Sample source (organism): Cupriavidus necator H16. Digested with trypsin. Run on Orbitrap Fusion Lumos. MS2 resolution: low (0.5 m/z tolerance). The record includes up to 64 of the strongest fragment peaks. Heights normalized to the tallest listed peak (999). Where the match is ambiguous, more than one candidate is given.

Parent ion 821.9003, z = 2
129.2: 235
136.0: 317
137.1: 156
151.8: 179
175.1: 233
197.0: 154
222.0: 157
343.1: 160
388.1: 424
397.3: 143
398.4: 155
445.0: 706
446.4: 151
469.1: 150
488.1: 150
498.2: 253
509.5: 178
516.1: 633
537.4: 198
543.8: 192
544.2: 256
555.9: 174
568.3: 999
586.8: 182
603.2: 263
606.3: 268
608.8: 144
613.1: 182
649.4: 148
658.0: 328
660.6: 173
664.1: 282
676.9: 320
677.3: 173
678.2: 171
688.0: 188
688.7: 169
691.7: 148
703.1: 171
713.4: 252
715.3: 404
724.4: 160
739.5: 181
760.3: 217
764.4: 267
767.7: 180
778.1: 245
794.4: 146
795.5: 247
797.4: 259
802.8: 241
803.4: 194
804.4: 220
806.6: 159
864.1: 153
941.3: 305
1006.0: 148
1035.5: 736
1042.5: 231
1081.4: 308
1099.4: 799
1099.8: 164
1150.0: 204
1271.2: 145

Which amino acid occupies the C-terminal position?
Residue: arginine (R).

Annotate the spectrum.
m/z 175.1: y1
m/z 343.1: y3
m/z 388.1: b3
m/z 445.0: b4
m/z 516.1: a5
m/z 544.2: b5
m/z 568.3: y5
m/z 715.3: y6
m/z 797.4: b8-H2O
m/z 941.3: y8
m/z 1042.5: y9
m/z 1099.4: y10

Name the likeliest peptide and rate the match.
[Gln->pyro-Glu]-QEM[Oxidation]GVGTLLM[Oxidation]PQPAR [0.99]

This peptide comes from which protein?
LysM peptidoglycan-binding domain-containing protein (H16_A3701, Q0K5G4), residues 269 to 283.

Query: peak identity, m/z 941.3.
Ion y8 is the peak at m/z 941.3: the last 8 residues (LLMPQPAR), charge 1+.